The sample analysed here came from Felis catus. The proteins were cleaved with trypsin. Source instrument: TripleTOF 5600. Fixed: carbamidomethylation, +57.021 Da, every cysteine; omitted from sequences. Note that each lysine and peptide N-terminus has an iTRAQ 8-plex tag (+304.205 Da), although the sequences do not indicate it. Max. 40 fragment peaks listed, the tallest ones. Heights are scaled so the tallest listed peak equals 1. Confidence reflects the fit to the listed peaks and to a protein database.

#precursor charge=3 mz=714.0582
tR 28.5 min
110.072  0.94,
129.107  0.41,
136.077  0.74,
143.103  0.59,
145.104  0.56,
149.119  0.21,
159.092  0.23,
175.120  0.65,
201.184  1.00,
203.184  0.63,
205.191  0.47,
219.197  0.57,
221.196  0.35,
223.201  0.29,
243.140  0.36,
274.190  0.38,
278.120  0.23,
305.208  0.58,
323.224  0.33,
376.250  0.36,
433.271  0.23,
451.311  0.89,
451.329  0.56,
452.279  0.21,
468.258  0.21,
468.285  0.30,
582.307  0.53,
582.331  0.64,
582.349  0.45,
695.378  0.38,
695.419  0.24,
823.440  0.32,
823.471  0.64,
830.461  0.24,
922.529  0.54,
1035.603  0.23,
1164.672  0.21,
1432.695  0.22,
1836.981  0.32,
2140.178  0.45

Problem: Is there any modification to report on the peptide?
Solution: No modification to report.

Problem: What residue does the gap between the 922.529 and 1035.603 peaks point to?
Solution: It works out to 113.074, which fits leucine or isoleucine (L/I) (residue mass 113.084).

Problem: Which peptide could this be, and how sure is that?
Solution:
- YNLQVLEAEGHMK (99%)

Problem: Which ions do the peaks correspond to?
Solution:
* 110.07 = immonium H
* 136.08 = immonium Y
* 305.21 = intact tag
* 451.31 = y1
* 582.31 = b2
* 582.35 = y2
* 823.47 = b4
* 922.53 = b5
* 1035.60 = b6
* 1164.67 = b7

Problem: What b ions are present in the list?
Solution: b2, b4, b5, b6 and b7.

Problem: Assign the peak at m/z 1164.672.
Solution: The m/z 1164.672 peak is b7, meaning the first 7 residues (YNLQVLE), charge 1+.